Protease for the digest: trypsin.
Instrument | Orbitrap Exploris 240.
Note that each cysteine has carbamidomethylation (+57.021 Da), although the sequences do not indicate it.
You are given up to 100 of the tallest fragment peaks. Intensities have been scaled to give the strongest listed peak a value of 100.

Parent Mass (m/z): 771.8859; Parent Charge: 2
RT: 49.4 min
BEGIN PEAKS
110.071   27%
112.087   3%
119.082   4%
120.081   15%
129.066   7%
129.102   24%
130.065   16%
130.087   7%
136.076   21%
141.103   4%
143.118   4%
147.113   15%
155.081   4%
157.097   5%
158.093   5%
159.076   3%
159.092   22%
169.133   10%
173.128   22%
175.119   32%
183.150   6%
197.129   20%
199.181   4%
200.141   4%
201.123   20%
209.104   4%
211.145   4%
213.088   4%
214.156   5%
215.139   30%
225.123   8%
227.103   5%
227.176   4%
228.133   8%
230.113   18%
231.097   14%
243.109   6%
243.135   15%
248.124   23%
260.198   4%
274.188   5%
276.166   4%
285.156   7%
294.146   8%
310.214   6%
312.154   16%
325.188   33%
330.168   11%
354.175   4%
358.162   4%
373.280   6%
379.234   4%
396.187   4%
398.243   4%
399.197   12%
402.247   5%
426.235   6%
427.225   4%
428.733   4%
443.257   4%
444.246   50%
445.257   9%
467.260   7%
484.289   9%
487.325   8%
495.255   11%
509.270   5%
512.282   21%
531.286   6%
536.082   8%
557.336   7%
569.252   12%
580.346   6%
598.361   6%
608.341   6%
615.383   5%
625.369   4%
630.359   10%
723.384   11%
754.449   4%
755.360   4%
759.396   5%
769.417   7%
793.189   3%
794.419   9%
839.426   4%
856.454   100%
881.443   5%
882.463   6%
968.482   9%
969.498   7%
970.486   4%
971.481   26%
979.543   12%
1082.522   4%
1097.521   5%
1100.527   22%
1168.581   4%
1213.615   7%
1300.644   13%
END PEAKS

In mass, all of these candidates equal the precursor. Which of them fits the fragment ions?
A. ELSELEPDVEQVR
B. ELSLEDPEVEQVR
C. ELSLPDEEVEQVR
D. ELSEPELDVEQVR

B, that is, ELSLEDPEVEQVR. Matched b and y fragment ions: 10 for A, 15 for B, 12 for C and 9 for D.

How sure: firm
Labelled peaks:
112.087 Imm-R-NH3
158.093 y(1)-NH3
175.119 y(1)
215.139 a(2)
225.123 b(2)-H2O
243.135 b(2)
274.188 y(2)
312.154 b(3)-H2O
330.168 b(3)
358.162 int LED
402.247 y(3)
428.733 y(7)^2
443.257 b(4)
531.286 y(4)
630.359 y(5)
759.396 y(6)
839.426 y(7)-NH3
856.454 y(7)
971.481 y(8)
1082.522 y(9)-H2O
1100.527 y(9)
1213.615 y(10)
1300.644 y(11)